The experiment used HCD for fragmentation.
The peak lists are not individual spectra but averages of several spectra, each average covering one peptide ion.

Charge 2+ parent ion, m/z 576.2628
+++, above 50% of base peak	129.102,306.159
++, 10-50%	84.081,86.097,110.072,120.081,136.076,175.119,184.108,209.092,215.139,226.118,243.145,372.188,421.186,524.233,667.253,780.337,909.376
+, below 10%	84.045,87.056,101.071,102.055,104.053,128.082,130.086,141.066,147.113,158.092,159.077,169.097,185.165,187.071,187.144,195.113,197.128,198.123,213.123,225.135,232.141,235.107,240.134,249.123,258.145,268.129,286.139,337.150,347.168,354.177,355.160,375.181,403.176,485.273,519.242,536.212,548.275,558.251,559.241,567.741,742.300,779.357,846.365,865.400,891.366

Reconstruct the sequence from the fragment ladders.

The precursor, m/z 576.2628 with charge state 2+, has neutral mass 1150.511 Da.

For the y series, read from the C-terminus and start from water plus a proton (19.018):
y1 175.119: +156.101 = R
y2 306.159: +131.040 = M
y3 421.186: +115.027 = maybe D
y4 536.212: +115.026 = D
y5 667.253: +131.041 = M
y6 780.337: +113.084 = L/I
y7 909.376: +129.039 = E
Step from the last y ion to MH+: 242.14 = possibly E + L/I, or K + N

From the N-terminus, the b series, with one proton (1.007) as its origin:
b2 243.145: +242.138 = possibly E + L/I, or K + N
b3 372.188: +129.043 = E
b4 485.273: +113.085 = L/I
b? 846.365: +361.092 = an open gap
Last b ion to whole peptide (MH+, less water): 287.14 = possibly M + R, or T + W

So far the sequence reads <242.138>ELMD<115.027>MR, with masses in place of the unread parts. Mass does not tell L from I, so L stands for either.

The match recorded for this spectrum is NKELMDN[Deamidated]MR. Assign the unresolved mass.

NK weighs 242.138, for the gap of 242.138.
N[Deamidated] weighs 115.027, for the gap of 115.027.
Total: 1150.511 Da calculated, 1150.511 Da from the precursor.

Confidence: firm
Annotation:
* 84.045 = imm E-H2O
* 84.081 = imm K-NH3
* 86.097 = imm L/I
* 87.056 = a1
* 102.055 = imm E
* 104.053 = imm M
* 158.092 = y1-NH3
* 175.119 = y1
* 225.135 = b2-H2O
* 226.118 = b2-NH3
* 240.134 = int. KE-H2O
* 243.145 = b2
* 258.145 = int. KE
* 306.159 = y2
* 354.177 = b3-H2O
* 355.160 = b3-NH3
* 372.188 = b3
* 403.176 = y3-H2O
* 421.186 = y3
* 485.273 = b4
* 519.242 = y8²⁺
* 536.212 = y4
* 667.253 = y5
* 780.337 = y6
* 846.365 = b7
* 891.366 = y7-H2O
* 909.376 = y7